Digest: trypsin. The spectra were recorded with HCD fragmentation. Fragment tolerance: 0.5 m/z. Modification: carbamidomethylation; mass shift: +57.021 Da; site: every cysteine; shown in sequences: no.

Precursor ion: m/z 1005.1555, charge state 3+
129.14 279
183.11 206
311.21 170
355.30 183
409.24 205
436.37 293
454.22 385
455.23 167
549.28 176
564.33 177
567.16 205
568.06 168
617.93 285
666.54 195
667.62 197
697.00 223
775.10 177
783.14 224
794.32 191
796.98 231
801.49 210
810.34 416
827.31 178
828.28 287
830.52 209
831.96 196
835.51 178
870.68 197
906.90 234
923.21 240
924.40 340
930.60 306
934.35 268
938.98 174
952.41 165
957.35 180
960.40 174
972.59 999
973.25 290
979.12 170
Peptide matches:
* GSPLVLKDPSLFSSLSASSTSSHGSS[+79.9663]AAQK [0.15]
* GSPLVLKDPSLFSSLSASSTSSHGS[+79.9663]SAAQK [0.15]
* GSPLVLKDPSLFSSLSASSTSS[+79.9663]HGSSAAQK [0.10]
The peaks do not settle the modification site.
Measured neutral mass: 3012.445 Da
Fragment ions, taking the likeliest candidate: 952.41 (y9); 957.35 (y28 3+); 355.30 (b4); 810.34 (b8); 934.35 (y9-H2O); 549.28 (b6-H2O); 979.12 (b20-H2O 2+); 454.22 (b5 or b9 2+); 567.16 (b6 or y5-NH3); 972.59 (prec-H3PO4 3+)